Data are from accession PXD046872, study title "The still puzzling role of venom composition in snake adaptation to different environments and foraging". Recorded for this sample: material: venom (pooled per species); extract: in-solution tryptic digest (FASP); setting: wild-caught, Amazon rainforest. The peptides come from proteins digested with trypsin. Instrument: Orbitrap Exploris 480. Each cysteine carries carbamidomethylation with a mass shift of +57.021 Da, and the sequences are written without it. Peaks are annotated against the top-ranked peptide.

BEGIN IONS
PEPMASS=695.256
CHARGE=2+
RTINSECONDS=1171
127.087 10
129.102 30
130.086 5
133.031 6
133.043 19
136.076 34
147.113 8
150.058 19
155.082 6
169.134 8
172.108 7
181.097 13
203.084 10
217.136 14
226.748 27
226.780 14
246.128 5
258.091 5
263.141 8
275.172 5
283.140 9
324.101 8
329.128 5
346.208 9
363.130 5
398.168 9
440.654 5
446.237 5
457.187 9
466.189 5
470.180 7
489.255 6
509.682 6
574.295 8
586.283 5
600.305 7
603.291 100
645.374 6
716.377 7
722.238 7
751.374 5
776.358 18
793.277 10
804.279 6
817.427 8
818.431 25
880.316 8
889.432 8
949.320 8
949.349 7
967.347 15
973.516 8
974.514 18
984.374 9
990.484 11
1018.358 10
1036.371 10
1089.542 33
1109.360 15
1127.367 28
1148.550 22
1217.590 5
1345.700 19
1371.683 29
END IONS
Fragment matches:
| m/z | ion |
|---|---|
| 133.043 | imm(C(cam)) |
| 136.076 | imm(Y) |
| 150.058 | y1+ |
| 263.141 | y2+ |
| 324.101 | b2+ |
| 440.654 | b7++ |
| 470.180 | internal TCHA |
| 722.238 | b5+ |
| 793.277 | b6+ |
| 880.316 | b7+ |
| 949.320 | b8-H2O+ |
| 967.347 | b8+ |
| 1109.360 | b9-H2O+ |
| 1127.367 | b9+ |
Ranking: {"YCTCHASSCIM": 0.99}
Mods: only the fixed ones | Chemical formula: C54H84N16O19S4 | Explained intensity: 23% | Measured neutral mass: 1388.497 Da | Order not fixed by the main ion series: Y1-C2, T3-H5